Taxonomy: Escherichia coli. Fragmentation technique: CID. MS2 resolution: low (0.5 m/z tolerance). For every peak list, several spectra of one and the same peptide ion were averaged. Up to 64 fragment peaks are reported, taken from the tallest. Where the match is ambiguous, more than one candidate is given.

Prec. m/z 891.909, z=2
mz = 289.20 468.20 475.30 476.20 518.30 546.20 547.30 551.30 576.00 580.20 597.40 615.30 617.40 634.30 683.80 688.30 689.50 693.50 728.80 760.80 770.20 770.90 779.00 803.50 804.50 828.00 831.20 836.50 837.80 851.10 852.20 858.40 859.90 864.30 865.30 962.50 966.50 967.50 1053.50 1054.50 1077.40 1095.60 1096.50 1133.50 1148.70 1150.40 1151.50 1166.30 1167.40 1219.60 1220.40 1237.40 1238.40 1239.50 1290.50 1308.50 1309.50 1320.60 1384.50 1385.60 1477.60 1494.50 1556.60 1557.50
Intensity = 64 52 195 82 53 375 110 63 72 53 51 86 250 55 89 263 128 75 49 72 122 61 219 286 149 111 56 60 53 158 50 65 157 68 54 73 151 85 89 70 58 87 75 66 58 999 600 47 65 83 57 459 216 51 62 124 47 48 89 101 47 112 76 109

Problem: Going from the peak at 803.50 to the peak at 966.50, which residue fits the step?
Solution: Spacing 163.00 -> tyrosine (Y), residue mass 163.06.

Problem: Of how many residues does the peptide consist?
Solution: 16 residues long.

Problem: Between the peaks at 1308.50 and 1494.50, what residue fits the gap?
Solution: The interval measures 186.00 and matches tryptophan (W), residue mass 186.08.

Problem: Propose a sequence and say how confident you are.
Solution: LLGDM(+15.99)SPSYDAAAWNR, probability 99%

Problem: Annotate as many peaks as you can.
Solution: y2 (289.20); y3 (475.30); y3 isotope (476.20); y4 or b5 (546.20); y10++ (576.00); b6-H2O (615.30); y5 (617.40); y12-H2O++ (683.80); y6 (688.30); y14++ (779.00); y7 (803.50); y7 isotope (804.50); b9-H2O (962.50); y8 (966.50); y8 isotope (967.50); y9 (1053.50); y9 isotope (1054.50); b10-H2O (1077.40); b10 (1095.60); b10 isotope (1096.50); y10-NH3 (1133.50); y10 (1150.40); y10 isotope (1151.50); b11 (1166.30); b12-H2O or y11-H2O (1219.60); y11 (1237.40); y11 isotope (1238.40); b13-H2O (1290.50); b13 (1308.50); b13 isotope (1309.50); y12 (1384.50); b14 (1494.50); y14 (1556.60)

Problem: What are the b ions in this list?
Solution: b10, b11, b13 and b14.